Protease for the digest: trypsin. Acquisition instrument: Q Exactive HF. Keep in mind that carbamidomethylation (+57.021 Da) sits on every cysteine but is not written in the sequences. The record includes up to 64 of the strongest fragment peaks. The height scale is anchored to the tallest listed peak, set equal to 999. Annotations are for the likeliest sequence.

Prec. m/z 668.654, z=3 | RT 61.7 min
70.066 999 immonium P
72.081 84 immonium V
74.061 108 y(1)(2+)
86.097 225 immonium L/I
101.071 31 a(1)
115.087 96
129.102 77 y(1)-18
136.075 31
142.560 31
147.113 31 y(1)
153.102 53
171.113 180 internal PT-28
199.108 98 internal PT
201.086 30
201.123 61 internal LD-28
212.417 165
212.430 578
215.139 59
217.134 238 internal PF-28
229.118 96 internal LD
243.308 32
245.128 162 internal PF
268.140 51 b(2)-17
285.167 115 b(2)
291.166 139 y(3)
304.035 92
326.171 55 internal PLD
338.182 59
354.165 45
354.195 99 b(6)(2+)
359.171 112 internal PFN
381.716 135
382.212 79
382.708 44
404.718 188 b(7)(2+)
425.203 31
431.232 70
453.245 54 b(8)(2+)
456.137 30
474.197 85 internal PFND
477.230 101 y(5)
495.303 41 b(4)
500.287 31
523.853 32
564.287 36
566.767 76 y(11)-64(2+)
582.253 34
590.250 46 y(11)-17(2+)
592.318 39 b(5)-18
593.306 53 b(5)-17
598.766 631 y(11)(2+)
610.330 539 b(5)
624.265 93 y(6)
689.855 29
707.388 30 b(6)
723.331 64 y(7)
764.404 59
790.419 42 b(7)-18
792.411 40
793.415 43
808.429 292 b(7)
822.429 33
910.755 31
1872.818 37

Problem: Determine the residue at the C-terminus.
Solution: K, that is, lysine.

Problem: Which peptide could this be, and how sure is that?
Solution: QRPLDPTPFNDVM[+15.9949]ADGSK - very high, 99%